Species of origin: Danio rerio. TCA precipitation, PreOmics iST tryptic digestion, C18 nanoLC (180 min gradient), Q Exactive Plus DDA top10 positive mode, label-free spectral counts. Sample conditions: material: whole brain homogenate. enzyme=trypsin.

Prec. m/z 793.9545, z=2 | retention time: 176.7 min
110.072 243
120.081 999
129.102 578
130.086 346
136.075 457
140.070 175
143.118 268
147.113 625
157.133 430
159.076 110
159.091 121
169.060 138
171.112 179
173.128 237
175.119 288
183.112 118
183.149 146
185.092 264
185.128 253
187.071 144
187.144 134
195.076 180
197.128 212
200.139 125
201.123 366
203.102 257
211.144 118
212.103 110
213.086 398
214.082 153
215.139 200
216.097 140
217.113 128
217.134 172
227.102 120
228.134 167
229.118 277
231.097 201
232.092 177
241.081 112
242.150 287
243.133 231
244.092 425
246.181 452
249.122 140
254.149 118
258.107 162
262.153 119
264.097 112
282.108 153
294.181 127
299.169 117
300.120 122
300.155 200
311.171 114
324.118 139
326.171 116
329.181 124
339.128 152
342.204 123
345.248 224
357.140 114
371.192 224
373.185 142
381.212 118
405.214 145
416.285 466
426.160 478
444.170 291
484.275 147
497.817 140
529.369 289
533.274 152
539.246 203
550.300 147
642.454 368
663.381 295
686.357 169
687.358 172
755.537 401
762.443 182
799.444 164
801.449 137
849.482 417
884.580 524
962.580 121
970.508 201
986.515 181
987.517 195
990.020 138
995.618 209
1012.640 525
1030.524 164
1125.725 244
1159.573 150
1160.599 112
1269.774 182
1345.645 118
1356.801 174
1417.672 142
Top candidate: ETSGSLQEILLAVVK (very strong)
Elemental formula: C70H123N17O24
Calculated mass: 1585.8927 Da
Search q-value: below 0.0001
Source protein: Annexin (anxa5b, Q803A1)
Precursor neutral mass: 1585.894 Da
Assigned peaks:
mz,ion
129.102,y1-H2O
130.086,y1-NH3
147.113,y1
203.102,a2
213.086,b2-H2O
214.082,int. SGS-H2O
231.097,b2
232.092,int. SGS
246.181,y2
300.120,b3-H2O
311.171,int. SLQ-H2O
329.181,int. SLQ
345.248,y3
357.140,b4-H2O
416.285,y4
444.170,b5-H2O
497.817,y9-H2O++
529.369,y5
642.454,y6
755.537,y7
884.580,y8
995.618,y9-NH3
1012.640,y9
1125.725,y10
1269.774,y12
1356.801,y13
Probable second peptide in the scan: ALDALREFNEEGALSVLQQFK (3+), giving b2 185.128, y2 294.181, b3 300.155, b4 371.192, b5 484.275, y4 550.300, y5 663.381, y7 849.482, b9 1030.524, b10 1159.573